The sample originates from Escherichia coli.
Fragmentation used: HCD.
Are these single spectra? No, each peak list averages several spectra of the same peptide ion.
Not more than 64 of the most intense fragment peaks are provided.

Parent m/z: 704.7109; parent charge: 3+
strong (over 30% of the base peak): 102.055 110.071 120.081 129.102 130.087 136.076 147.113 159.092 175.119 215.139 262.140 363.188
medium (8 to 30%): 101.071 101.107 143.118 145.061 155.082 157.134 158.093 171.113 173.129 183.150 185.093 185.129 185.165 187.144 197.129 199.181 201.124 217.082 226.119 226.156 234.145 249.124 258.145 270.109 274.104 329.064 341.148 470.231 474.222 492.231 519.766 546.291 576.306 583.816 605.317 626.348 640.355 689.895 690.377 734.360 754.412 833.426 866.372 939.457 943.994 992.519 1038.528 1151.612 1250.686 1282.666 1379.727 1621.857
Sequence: KPGDAVVRDEVLVEIETDK
Estimated probability: 99%
PTMs: none | Chemical formula: C91H154N24O33 | Calculated mass: 2111.1110 Da | Explained intensity: 41% | Protein: Dihydrolipoyllysine-residue succinyltransferase component of 2-oxoglutarate dehydrogenase complex (sucB, P0AFG6) | Protein's organism: Escherichia coli
Fragment annotation:
101.107 a1
102.055 imm E
129.102 y1-18
130.087 y1-17
147.113 y1
226.119 b5-18^2
226.156 b2
262.140 y2
270.109 int. PGD
341.148 int. PGDA
363.188 y3
474.222 y4-18
492.231 y4
583.816 b11^2
605.317 y5
640.355 b12^2
689.895 b13^2
734.360 y6
754.412 b14^2
833.426 y7
943.994 y17^2
992.519 y18^2